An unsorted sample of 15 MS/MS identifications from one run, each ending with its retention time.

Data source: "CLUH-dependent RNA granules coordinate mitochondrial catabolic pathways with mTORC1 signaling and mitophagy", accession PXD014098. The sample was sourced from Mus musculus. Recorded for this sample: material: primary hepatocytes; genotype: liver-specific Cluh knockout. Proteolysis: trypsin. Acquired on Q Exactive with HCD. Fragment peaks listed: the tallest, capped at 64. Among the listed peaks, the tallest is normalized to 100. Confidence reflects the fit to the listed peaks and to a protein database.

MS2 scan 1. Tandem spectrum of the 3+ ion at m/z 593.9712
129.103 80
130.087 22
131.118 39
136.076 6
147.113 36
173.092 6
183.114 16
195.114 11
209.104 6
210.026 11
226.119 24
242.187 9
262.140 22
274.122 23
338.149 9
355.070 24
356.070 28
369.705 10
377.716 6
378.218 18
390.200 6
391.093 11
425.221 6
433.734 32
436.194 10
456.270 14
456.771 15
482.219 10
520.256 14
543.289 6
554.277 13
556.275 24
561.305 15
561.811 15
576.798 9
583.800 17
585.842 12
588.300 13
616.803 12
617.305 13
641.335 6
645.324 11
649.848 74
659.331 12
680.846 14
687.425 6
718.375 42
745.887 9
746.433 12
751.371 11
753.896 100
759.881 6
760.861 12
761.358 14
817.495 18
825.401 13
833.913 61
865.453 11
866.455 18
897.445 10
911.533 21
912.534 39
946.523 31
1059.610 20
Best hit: LC(cam)AHPRLEIYHQDK
Assignment confidence: 0.99
Also possible: none close
Peak annotations: 129.103 is y(1)-18, 130.087 is y(1)-17, 136.076 is immonium Y, 147.113 is y(1), 262.140 is y(2), 274.122 is b(2), 390.200 is y(3), 482.219 is b(4), 556.275 is y(13)^3+, 588.300 is parent-17^3+, 641.335 is y(10)-17^2+, 649.848 is y(10)^2+, 718.375 is y(11)^2+, 751.371 is b(12)-17^2+, 753.896 is y(12)^2+, 759.881 is b(12)^2+, 825.401 is y(13)-17^2+, 833.913 is y(13)^2+
Elution time: 57.9 minutes

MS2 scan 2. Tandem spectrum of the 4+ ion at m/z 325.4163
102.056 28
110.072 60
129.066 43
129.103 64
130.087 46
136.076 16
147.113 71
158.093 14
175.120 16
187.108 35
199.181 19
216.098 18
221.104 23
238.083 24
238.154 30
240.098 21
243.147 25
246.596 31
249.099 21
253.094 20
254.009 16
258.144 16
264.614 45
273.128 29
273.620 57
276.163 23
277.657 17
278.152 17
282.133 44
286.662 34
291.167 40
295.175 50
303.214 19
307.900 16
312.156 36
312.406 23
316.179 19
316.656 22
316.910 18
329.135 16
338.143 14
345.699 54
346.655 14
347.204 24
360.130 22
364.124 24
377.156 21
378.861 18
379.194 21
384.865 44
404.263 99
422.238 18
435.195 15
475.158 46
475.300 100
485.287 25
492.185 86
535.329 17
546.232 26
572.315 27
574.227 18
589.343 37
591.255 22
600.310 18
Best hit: EQHDVTNATRK
Assignment confidence: 0.99
Also possible: none close
Peak annotations: 102.056 is a(1), 110.072 is immonium H, 129.103 is y(1)-18, 130.087 is y(1)-17, 147.113 is y(1), 216.098 is int(TN), 238.154 is y(4)^2+, 240.098 is b(2)-18, 246.596 is b(4)-18^2+, 253.094 is int(HD), 286.662 is y(5)-17^2+, 295.175 is y(5)^2+, 303.214 is y(2), 345.699 is y(6)^2+, 346.655 is b(6)-18^2+, 377.156 is b(3)-18, 404.263 is y(3), 475.300 is y(4), 492.185 is b(4)-18, 572.315 is y(5)-17, 589.343 is y(5), 591.255 is b(5)-18
Elution time: 10.2 minutes

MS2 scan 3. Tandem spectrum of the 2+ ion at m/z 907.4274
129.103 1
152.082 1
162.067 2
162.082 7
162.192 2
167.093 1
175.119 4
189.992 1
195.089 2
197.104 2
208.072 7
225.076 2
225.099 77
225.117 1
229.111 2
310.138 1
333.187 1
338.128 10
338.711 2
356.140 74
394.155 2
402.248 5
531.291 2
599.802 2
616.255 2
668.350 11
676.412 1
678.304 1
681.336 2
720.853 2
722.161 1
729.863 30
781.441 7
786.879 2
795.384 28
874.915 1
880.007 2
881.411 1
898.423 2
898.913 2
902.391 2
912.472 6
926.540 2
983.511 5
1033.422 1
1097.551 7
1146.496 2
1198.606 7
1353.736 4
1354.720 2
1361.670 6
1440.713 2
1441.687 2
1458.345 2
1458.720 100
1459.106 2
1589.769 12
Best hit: SHMPYTNAMIHEVQR
Assignment confidence: 0.99
Also possible: none close
Peak annotations: 175.119 is y(1), 197.104 is a(2), 225.099 is b(2), 338.128 is b(3)-18, 356.140 is b(3), 402.248 is y(3), 531.291 is y(4), 599.802 is y(10)^2+, 616.255 is b(5), 668.350 is y(5), 681.336 is y(11)^2+, 720.853 is y(12)-18^2+, 729.863 is y(12)^2+, 781.441 is y(6), 786.879 is y(13)-17^2+, 795.384 is y(13)^2+, 898.423 is parent-18^2+, 898.913 is parent-17^2+, 902.391 is b(8), 912.472 is y(7), 983.511 is y(8), 1033.422 is b(9), 1097.551 is y(9), 1146.496 is b(10), 1198.606 is y(10), 1361.670 is y(11), 1440.713 is y(12)-18, 1441.687 is y(12)-17, 1458.720 is y(12), 1589.769 is y(13)
Elution time: 78.5 minutes

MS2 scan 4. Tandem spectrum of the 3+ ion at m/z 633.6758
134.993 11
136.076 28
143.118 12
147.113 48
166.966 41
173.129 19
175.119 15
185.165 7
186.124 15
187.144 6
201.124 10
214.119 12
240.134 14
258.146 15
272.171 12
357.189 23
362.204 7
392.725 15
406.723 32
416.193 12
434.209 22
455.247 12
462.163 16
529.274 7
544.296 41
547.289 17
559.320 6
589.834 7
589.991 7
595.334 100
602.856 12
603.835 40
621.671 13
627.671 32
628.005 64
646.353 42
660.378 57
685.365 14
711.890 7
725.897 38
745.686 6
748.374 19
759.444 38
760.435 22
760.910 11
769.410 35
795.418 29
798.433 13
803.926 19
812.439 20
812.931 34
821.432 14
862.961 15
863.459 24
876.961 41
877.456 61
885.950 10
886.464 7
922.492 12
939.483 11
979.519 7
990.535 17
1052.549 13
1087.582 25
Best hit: DGRREVVPPSIIMSSQK
Assignment confidence: 0.99
Also possible: none close
Peak annotations: 147.113 is y(1), 173.129 is int(SI-28), 201.124 is int(SI), 258.146 is y(2)-17, 357.189 is b(6)^2+, 362.204 is y(3), 406.723 is b(7)^2+, 455.247 is b(8)^2+, 544.296 is y(10)^2+, 547.289 is b(10)^2+, 595.334 is y(16)^3+, 603.835 is b(11)^2+, 627.671 is parent-18^3+, 628.005 is parent-17^3+, 660.378 is b(12)^2+, 725.897 is b(13)^2+, 769.410 is b(14)^2+, 795.418 is b(7)-17, 803.926 is b(15)-18^2+, 812.439 is b(7), 812.931 is b(15)^2+, 876.961 is b(16)^2+, 877.456 is b(16)^2+ 13C, 990.535 is y(9), 1087.582 is y(10)
Elution time: 93.9 minutes

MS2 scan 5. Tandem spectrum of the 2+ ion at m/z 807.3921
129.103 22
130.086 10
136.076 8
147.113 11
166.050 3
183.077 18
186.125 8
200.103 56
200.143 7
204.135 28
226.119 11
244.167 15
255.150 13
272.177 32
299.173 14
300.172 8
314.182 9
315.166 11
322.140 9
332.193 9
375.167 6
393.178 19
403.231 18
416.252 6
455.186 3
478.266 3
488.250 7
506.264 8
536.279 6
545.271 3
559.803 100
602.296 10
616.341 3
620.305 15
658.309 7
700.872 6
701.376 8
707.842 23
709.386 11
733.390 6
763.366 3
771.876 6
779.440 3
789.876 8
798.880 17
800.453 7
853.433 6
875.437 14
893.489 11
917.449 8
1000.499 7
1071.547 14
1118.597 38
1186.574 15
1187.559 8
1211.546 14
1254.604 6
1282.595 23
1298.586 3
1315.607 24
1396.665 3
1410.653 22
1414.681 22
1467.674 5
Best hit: AQVEDAFRYMAQGK
Assignment confidence: 0.99
Also possible: none close
Peak annotations: 129.103 is y(1)-18, 130.086 is y(1)-17, 136.076 is immonium Y, 147.113 is y(1), 183.077 is b(2)-17, 186.125 is y(2)-18, 200.103 is b(2), 204.135 is y(2), 299.173 is b(3), 314.182 is y(3)-18, 315.166 is y(3)-17, 332.193 is y(3), 403.231 is y(4), 536.279 is y(9)^2+, 658.309 is y(11)^2+, 707.842 is y(12)^2+, 763.366 is y(13)-17^2+, 771.876 is y(13)^2+, 798.880 is parent-17^2+, 853.433 is y(7), 917.449 is b(8), 1000.499 is y(8), 1071.547 is y(9), 1186.574 is y(10), 1211.546 is b(10), 1254.604 is a(11), 1282.595 is b(11), 1298.586 is y(11)-17, 1315.607 is y(11), 1396.665 is y(12)-18, 1410.653 is b(12), 1414.681 is y(12), 1467.674 is b(13)
Elution time: 107.6 minutes

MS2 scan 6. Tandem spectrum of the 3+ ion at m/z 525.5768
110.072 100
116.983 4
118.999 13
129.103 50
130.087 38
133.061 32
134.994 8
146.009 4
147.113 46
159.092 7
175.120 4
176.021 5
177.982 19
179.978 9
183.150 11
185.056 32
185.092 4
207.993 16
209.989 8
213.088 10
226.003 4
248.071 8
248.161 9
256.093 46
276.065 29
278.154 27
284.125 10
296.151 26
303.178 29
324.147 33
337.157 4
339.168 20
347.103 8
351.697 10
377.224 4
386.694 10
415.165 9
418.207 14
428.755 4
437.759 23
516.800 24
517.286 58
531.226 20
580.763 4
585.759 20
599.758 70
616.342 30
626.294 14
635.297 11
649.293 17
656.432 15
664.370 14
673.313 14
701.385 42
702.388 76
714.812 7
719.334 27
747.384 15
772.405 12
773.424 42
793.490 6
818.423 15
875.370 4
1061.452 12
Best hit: HWSDSRYEHVMK
Assignment confidence: 0.99
Also possible: none close
Peak annotations: 110.072 is immonium H, 129.103 is y(1)-18, 130.087 is y(1)-17, 147.113 is y(1), 159.092 is immonium W, 278.154 is y(2), 296.151 is a(2), 324.147 is b(2), 377.224 is y(3), 531.226 is b(8)^2+, 599.758 is b(9)^2+, 626.294 is y(10)^2+, 649.293 is b(10)^2+, 714.812 is b(11)^2+, 719.334 is y(11)^2+, 1061.452 is b(8)
Likely co-fragmented peptide: ETAMVVDQR, charge 2, m/z 524.76; its peaks: 175.120 is y(1), 303.178 is y(2), 418.207 is y(3), 616.342 is y(5), 747.384 is y(6), 818.423 is y(7)
Elution time: 43.2 minutes

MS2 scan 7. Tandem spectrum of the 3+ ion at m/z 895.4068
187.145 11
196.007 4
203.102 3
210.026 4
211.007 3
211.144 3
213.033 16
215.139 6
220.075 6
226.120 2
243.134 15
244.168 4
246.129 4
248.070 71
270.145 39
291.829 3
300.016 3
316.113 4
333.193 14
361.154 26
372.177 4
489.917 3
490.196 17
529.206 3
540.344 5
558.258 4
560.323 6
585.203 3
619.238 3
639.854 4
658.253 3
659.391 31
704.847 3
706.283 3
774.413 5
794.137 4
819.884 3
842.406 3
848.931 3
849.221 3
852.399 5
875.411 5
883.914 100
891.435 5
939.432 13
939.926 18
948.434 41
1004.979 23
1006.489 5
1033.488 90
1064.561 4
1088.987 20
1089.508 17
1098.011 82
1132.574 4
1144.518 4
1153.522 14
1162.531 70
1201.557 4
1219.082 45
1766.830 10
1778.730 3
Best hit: SC(cam)LEEGLEPTC(cam)FERSDDVGGLWK
Assignment confidence: 0.99
Also possible: none close
Peak annotations: 215.139 is int(LE-28), 220.075 is a(2), 243.134 is int(LE), 248.070 is b(2), 316.113 is int(EEG), 333.193 is y(2), 361.154 is b(3), 372.177 is int(LEE), 490.196 is b(4), 560.323 is y(5), 619.238 is b(5), 658.253 is b(6)-18, 659.391 is y(6), 704.847 is y(12)^2+, 774.413 is y(7), 875.411 is y(15)-17^2+, 883.914 is y(15)^2+, 939.432 is y(16)-18^2+, 939.926 is y(16)-17^2+, 948.434 is y(16)^2+, 1004.979 is y(17)^2+, 1033.488 is y(18)^2+, 1089.508 is y(19)-17^2+, 1098.011 is y(19)^2+, 1132.574 is y(10), 1153.522 is y(20)-18^2+, 1162.531 is y(20)^2+, 1219.082 is y(21)^2+, 1766.830 is y(15), 1778.730 is b(15)-17
Elution time: 153.7 minutes

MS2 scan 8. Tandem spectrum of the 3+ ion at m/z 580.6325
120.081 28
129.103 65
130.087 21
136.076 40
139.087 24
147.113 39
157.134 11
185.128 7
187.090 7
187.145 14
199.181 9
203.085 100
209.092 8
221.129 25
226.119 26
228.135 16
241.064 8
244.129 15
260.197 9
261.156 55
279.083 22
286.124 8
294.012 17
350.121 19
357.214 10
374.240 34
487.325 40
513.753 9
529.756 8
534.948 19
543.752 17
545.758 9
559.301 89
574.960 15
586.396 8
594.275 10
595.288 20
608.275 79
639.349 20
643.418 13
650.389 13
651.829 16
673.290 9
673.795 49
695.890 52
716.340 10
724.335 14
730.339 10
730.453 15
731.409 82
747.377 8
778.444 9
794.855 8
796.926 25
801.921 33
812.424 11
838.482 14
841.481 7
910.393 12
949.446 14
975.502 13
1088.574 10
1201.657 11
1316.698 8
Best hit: M(ox)MALDREVQYLLNK
Assignment confidence: 0.90
Also possible: MM(ox)ALDREVQYLLNK 0.10
Peak annotations under the best match: 129.103 is y(1)-18, 130.087 is y(1)-17, 136.076 is immonium Y, 147.113 is y(1), 244.129 is y(2)-17, 261.156 is y(2), 279.083 is b(2), 286.124 is b(3)-64, 350.121 is b(3), 357.214 is y(3)-17, 374.240 is y(3), 487.325 is y(4), 545.758 is b(9)^2+, 559.301 is parent-64^3+, 574.960 is parent-17^3+, 639.349 is y(10)^2+, 650.389 is y(5), 695.890 is y(11)^2+, 731.409 is y(12)^2+, 778.444 is y(6), 796.926 is y(13)^2+
Likely co-fragmented peptide: TREGNDLYHEMIESGVINLK, charge 4, m/z 580.29; its peaks: 260.197 is y(2), 586.396 is y(5), 643.418 is y(6), 673.290 is b(6), 730.453 is y(7), 949.446 is b(8)
Elution time: 149.5 minutes

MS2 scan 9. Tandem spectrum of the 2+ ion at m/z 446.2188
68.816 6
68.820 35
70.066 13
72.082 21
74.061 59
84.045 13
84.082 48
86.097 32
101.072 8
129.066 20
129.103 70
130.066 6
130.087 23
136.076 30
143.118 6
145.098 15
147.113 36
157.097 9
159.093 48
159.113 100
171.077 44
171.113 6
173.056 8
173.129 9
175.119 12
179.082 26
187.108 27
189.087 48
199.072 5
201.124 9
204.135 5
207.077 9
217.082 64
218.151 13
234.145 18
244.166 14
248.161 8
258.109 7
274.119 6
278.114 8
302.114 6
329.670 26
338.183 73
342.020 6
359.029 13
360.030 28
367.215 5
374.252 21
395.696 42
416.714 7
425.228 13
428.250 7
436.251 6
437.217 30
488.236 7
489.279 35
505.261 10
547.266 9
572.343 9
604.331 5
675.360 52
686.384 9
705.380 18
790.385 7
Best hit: TDWDRAK
Assignment confidence: 0.99
Also possible: none close
Peak annotations: 74.061 is a(1), 84.082 is immonium K-17, 129.103 is y(1)-18, 130.087 is y(1)-17, 147.113 is y(1), 159.093 is immonium W, 189.087 is a(2), 199.072 is b(2)-18, 201.124 is y(2)-17, 217.082 is b(2), 218.151 is y(2), 274.119 is int(DW-28), 302.114 is int(DW), 329.670 is y(5)-17^2+, 338.183 is y(5)^2+, 374.252 is y(3), 395.696 is y(6)^2+, 437.217 is parent-18^2+, 489.279 is y(4), 675.360 is y(5), 790.385 is y(6)
Elution time: 19.2 minutes

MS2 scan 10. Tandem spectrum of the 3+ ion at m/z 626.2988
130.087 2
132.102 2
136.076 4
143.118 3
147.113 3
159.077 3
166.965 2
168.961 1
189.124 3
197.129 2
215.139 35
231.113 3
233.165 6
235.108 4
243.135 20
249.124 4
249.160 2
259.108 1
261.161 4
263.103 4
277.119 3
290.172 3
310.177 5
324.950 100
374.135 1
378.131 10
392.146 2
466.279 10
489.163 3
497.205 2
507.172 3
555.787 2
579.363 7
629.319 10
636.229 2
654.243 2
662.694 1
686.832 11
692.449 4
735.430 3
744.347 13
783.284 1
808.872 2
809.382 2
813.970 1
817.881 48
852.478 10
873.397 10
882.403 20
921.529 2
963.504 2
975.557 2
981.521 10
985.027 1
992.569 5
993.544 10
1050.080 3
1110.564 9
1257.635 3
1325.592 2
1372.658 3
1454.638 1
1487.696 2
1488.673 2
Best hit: IEFDDFEEC(cam)LLRYK
Assignment confidence: 0.99
Also possible: none close
Peak annotations: 130.087 is y(1)-17, 136.076 is immonium Y, 147.113 is y(1), 215.139 is a(2), 235.108 is int(FD-28), 243.135 is b(2), 249.124 is int(EF-28), 259.108 is int(EF-18), 263.103 is int(FD), 277.119 is int(EF), 310.177 is y(2), 374.135 is int(EFD-18), 378.131 is int(FDD), 392.146 is int(EFD), 466.279 is y(3), 507.172 is int(EFDD), 555.787 is y(8)^2+, 579.363 is y(4), 629.319 is y(9)^2+, 686.832 is y(10)^2+, 692.449 is y(5), 744.347 is y(11)^2+, 808.872 is y(12)-18^2+, 817.881 is y(12)^2+, 852.478 is y(6), 873.397 is y(13)-18^2+, 882.403 is y(13)^2+, 963.504 is y(7)-18, 981.521 is y(7), 1110.564 is y(8), 1257.635 is y(9), 1372.658 is y(10), 1487.696 is y(11)
Elution time: 174.8 minutes

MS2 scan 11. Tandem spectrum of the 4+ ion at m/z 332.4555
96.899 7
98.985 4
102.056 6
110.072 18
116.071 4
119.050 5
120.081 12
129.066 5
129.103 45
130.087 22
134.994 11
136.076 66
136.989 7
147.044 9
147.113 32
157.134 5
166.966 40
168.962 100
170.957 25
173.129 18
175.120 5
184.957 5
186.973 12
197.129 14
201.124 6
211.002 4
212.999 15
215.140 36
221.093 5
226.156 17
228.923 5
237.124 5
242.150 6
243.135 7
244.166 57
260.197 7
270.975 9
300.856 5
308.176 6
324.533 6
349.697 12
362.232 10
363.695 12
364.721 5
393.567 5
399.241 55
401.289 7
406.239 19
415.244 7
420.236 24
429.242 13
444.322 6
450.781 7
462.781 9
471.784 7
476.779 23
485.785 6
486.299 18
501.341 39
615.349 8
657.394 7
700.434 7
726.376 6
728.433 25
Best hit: IEIAHRHLIPK
Assignment confidence: 0.99
Also possible: none close
Peak annotations: 102.056 is immonium E, 110.072 is immonium H, 129.103 is y(1)-18, 130.087 is y(1)-17, 147.113 is y(1), 215.140 is a(2), 226.156 is y(2)-18, 243.135 is b(2), 244.166 is y(2), 300.856 is y(7)^3+, 324.533 is y(8)^3+, 362.232 is y(9)^3+, 420.236 is b(7)-18^2+, 429.242 is b(7)^2+, 450.781 is y(7)^2+, 476.779 is b(8)-18^2+, 485.785 is b(8)^2+, 486.299 is y(8)^2+
Elution time: 54.0 minutes

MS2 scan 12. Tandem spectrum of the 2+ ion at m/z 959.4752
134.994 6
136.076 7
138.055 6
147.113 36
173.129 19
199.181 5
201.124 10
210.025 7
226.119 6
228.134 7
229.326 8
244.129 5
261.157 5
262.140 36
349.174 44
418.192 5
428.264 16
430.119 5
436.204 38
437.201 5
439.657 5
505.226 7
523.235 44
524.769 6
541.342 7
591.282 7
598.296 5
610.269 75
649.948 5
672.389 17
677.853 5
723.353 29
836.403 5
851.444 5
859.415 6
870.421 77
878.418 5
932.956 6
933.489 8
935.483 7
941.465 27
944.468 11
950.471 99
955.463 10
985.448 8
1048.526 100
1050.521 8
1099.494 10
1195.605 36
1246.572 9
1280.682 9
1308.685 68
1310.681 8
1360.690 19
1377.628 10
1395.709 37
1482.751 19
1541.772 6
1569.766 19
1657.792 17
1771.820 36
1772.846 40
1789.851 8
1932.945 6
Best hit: SLARLMFNDFLSSSSDK
Assignment confidence: 0.99
Also possible: none close
Peak annotations: 147.113 is y(1), 173.129 is a(2), 201.124 is b(2), 244.129 is y(2)-18, 262.140 is y(2), 349.174 is y(3), 418.192 is y(4)-18, 428.264 is b(4), 436.204 is y(4), 505.226 is y(5)-18, 523.235 is y(5), 524.769 is b(9)^2+, 541.342 is b(5), 598.296 is b(10)^2+, 610.269 is y(6), 672.389 is b(6), 723.353 is y(7), 859.415 is y(15)^2+, 870.421 is y(8), 933.489 is b(8), 950.471 is parent-18^2+, 985.448 is y(9), 1048.526 is b(9), 1099.494 is y(10), 1195.605 is b(10), 1246.572 is y(11), 1280.682 is a(11), 1308.685 is b(11), 1395.709 is b(12), 1482.751 is b(13), 1541.772 is a(14), 1569.766 is b(14), 1771.820 is b(16)
Elution time: 166.9 minutes

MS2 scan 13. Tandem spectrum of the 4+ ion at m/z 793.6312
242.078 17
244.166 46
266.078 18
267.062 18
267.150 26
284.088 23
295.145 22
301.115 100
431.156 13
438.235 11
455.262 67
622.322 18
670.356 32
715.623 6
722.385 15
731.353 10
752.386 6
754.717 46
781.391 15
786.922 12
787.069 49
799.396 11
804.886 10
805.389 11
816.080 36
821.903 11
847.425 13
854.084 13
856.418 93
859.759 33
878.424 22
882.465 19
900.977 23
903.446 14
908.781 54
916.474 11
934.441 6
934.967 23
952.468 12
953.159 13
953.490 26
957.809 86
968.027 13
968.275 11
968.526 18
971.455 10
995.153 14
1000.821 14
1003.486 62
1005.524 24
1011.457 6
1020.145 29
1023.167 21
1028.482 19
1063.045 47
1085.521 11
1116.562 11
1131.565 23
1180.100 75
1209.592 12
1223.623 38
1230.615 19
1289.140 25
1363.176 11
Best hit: NGEFFMSPHDFVTRYLNIFGESQPNPK
Assignment confidence: 0.99
Also possible: none close
Peak annotations: 244.166 is y(2), 267.150 is int(FF-28), 284.088 is b(3)-17, 295.145 is int(FF), 301.115 is b(3), 431.156 is b(4)-17, 438.235 is y(4)-17, 455.262 is y(4), 670.356 is y(6), 754.717 is y(19)^3+, 781.391 is y(7)-18, 787.069 is y(20)^3+, 799.396 is y(7), 816.080 is y(21)^3+, 856.418 is y(8), 859.759 is y(22)^3+, 882.465 is y(15)^2+, 908.781 is y(23)^3+, 957.809 is y(24)^3+, 971.455 is b(16)^2+, 1000.821 is y(25)^3+, 1003.486 is y(9), 1005.524 is y(17)^2+, 1028.482 is b(17)^2+, 1063.045 is y(18)^2+, 1116.562 is y(10), 1131.565 is y(19)^2+, 1180.100 is y(20)^2+, 1223.623 is y(21)^2+, 1230.615 is y(11), 1289.140 is y(22)^2+
Elution time: 222.7 minutes

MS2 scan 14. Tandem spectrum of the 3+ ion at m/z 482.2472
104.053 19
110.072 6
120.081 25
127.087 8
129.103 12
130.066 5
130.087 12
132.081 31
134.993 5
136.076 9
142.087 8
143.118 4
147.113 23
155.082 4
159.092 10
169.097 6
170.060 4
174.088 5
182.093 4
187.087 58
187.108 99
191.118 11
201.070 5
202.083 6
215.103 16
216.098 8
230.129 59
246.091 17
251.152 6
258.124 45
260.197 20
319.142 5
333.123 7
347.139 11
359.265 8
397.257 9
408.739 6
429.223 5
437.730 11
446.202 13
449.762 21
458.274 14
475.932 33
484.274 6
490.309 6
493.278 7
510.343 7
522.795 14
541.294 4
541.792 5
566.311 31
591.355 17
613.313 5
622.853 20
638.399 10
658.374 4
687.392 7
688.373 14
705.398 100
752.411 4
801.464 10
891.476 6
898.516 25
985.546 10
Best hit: DVMNSPYQIHIK
Assignment confidence: 0.99
Also possible: none close
Peak annotations: 104.053 is immonium M, 110.072 is immonium H, 129.103 is y(1)-18, 130.087 is y(1)-17, 136.076 is immonium Y, 147.113 is y(1), 187.108 is a(2), 215.103 is b(2), 260.197 is y(2), 333.123 is int(MNS), 397.257 is y(3), 449.762 is y(7)^2+, 484.274 is y(8)-18^2+, 493.278 is y(8)^2+, 510.343 is y(4), 541.294 is y(9)-18^2+, 541.792 is y(9)-18^2+ 13C, 638.399 is y(5), 752.411 is int(PYQIHI), 801.464 is y(6), 898.516 is y(7), 985.546 is y(8)
Elution time: 103.4 minutes

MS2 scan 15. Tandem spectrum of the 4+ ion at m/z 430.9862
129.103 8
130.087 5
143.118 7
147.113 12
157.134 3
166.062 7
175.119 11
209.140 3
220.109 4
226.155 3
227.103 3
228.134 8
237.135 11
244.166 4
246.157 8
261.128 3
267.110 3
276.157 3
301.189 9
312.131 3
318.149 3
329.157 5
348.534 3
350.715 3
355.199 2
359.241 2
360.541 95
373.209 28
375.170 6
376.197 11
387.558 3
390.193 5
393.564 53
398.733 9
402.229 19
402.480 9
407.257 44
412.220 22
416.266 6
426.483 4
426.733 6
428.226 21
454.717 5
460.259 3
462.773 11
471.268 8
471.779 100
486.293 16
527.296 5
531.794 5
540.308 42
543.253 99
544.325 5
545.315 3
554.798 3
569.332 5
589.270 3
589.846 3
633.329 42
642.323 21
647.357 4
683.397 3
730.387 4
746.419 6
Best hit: DGRVDVHELRQGLAR
Assignment confidence: 0.99
Also possible: none close
Peak annotations: 175.119 is y(1), 209.140 is int(VH-28), 237.135 is int(VH), 246.157 is y(2), 267.110 is int(HE), 312.131 is b(3)-17, 329.157 is b(3), 350.715 is y(6)^2+, 359.241 is y(3), 360.541 is y(9)^3+, 390.193 is b(7)^2+, 393.564 is y(10)^3+, 402.229 is y(14)^4+, 402.480 is y(14)^4+ 13C, 407.257 is y(7)^2+, 416.266 is y(4), 426.483 is parent-18^4+, 426.733 is parent-17^4+, 428.226 is b(4), 454.717 is b(8)^2+, 462.773 is y(8)-18^2+, 471.779 is y(8)^2+, 527.296 is y(5)-17, 531.794 is y(9)-17^2+, 540.308 is y(9)^2+, 543.253 is b(5), 544.325 is y(5), 589.846 is y(10)^2+, 642.323 is b(6), 647.357 is y(11)^2+, 683.397 is y(6)-17
Likely co-fragmented peptide: GGIM(ox)LPEK, charge 2, m/z 430.73; its peaks: 147.113 is y(1), 228.134 is b(3), 276.157 is y(2), 373.209 is y(3), 375.170 is b(4), 486.293 is y(4), 633.329 is y(5), 746.419 is y(6)
Elution time: 67.2 minutes